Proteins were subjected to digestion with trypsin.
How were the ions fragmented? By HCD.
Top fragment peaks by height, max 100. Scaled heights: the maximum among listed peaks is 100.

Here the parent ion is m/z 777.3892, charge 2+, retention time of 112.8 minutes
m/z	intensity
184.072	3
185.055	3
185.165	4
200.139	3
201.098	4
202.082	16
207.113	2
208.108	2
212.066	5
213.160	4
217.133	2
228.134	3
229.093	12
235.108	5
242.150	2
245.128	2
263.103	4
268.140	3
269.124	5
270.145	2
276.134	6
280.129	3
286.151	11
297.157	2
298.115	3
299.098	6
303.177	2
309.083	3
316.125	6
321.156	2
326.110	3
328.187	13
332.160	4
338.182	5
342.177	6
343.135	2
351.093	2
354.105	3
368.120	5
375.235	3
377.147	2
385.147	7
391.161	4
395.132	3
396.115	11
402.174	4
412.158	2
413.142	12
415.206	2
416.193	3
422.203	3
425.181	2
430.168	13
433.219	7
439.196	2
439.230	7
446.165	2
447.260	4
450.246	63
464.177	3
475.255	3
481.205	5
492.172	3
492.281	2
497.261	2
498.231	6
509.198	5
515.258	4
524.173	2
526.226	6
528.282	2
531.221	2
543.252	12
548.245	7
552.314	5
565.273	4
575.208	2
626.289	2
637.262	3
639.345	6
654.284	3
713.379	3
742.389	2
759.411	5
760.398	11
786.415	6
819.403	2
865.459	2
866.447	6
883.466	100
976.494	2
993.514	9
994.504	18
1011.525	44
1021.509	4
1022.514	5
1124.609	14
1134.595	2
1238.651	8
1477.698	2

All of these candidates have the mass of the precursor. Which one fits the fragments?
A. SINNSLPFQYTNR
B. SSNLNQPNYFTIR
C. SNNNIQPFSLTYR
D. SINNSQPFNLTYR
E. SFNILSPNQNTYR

C, namely SNNNIQPFSLTYR. b and y ion matches: 0 for A, 0 for B, 13 for C, 3 for D and 4 for E.

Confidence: firm, 99%
Assignments: 184.072 is b2-H2O | 185.055 is b2-NH3 | 200.139 is internal NI-CO | 201.098 is internal NN-CO | 202.082 is b2 | 207.113 is internal FS-CO | 217.133 is internal PF-CO | 228.134 is internal NI | 229.093 is internal NN | 235.108 is internal FS | 242.150 is internal IQ | 245.128 is internal PF | 298.115 is b3-H2O | 299.098 is b3-NH3 | 316.125 is b3 | 321.156 is y2-NH3 | 332.160 is internal PFS | 338.182 is y2 | 342.177 is internal NNI | 343.135 is internal NNN | 402.174 is a4 | 412.158 is b4-H2O | 413.142 is b4-NH3 | 422.203 is y3-NH3 | 430.168 is b4 | 439.230 is y3 | 497.261 is y8-H2O++ | 515.258 is a5 | 526.226 is b5-NH3 | 543.252 is b5 | 552.314 is y4 | 639.345 is y5 | 654.284 is b6-NH3 | 786.415 is y6 | 865.459 is y7-H2O | 866.447 is y7-NH3 | 883.466 is y7 | 993.514 is y8-H2O | 994.504 is y8-NH3 | 1011.525 is y8 | 1124.609 is y9 | 1238.651 is y10